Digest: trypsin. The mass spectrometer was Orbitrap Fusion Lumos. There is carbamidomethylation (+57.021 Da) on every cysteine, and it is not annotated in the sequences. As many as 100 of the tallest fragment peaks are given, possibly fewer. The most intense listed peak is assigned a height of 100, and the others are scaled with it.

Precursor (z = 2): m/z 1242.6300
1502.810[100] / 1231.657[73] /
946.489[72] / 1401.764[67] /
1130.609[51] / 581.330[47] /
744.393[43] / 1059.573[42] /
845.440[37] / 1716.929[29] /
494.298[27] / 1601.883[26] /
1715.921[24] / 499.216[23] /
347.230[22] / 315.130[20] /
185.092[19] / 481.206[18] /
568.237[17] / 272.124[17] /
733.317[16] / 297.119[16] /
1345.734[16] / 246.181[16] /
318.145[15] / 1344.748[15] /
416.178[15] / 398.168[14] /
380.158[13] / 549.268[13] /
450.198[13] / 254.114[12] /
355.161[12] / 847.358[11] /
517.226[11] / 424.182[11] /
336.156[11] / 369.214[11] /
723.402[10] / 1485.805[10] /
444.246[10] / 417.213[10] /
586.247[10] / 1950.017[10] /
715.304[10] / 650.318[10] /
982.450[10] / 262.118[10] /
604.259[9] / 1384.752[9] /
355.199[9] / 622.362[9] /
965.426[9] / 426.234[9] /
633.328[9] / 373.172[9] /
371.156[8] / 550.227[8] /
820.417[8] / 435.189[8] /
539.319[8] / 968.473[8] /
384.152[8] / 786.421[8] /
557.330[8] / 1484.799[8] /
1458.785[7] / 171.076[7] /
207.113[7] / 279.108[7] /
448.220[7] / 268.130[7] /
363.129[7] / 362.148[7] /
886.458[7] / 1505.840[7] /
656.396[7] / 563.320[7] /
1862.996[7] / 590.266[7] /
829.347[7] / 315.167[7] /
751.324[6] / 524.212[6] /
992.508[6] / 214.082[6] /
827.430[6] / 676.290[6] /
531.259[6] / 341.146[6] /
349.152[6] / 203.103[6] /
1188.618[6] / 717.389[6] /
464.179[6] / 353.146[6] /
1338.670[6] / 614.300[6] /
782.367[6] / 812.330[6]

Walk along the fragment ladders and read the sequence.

With a charge of 2+, the precursor at m/z 1242.6300 amounts to 2483.245 Da as a neutral molecule.

y series, read from the C-terminus, beginning at water plus a proton (19.018):
y2 246.181: +227.163 = a gap, perhaps K + V
y3 347.230: +101.049 = T
y4 494.298: +147.068 = F
y5 581.330: +87.032 = S
y6 744.393: +163.063 = Y
y7 845.440: +101.047 = T
y8 946.489: +101.049 = T
y9 1059.573: +113.084 = L/I
y10 1130.609: +71.036 = A
y11 1231.657: +101.048 = T
y12 1344.748: +113.091 = L/I
y13 1401.764: +57.016 = G
y14 1502.810: +101.046 = T
y15 1601.883: +99.073 = V
y16 1715.921: +114.038 = N
y17 1862.996: +147.075 = F
y18 1950.017: +87.021 = S
Remaining mass between the last y ion and MH+: 534.24 = an unassigned stretch

What the steps support is <534.24>SFNVTGLTALTTYSFT<227.163>; they leave the rest open. L stands for leucine or isoleucine, which have the same mass.

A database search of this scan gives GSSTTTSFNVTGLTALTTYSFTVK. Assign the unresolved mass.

GSSTTT accounts for the 534.24 gap (calc. 534.229).
VK accounts for the 227.163 gap (calc. 227.163).
Calculated mass 2483.243 Da; observed 2483.245 Da.

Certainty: 0.99
Peak labels: 185.092 = int. TT-18, 203.103 = int. TT, 214.082 = b3-18, 246.181 = y2, 262.118 = int. FN, 315.130 = b4-18, 315.167 = int. NVT, 318.145 = int. TSF-18, 336.156 = int. TSF, 347.230 = y3, 349.152 = int. SFN, 380.158 = int. YSF-18, 398.168 = int. YSF, 416.178 = b5-18, 448.220 = int. SFNV, 450.198 = int. TSFN, 494.298 = y4, 499.216 = int. TYSF, 517.226 = b6-18, 563.320 = y5-18, 581.330 = y5, 604.259 = b7-18, 744.393 = y6, 751.324 = b8-18, 827.430 = y7-18, 845.440 = y7, 946.489 = y8, 965.426 = b10-17, 982.450 = b10, 1059.573 = y9, 1130.609 = y10, 1231.657 = y11, 1344.748 = y12, 1401.764 = y13, 1484.799 = y14-18, 1485.805 = y14-18 M+1, 1502.810 = y14, 1601.883 = y15, 1715.921 = y16, 1716.929 = y16 M+1, 1862.996 = y17, 1950.017 = y18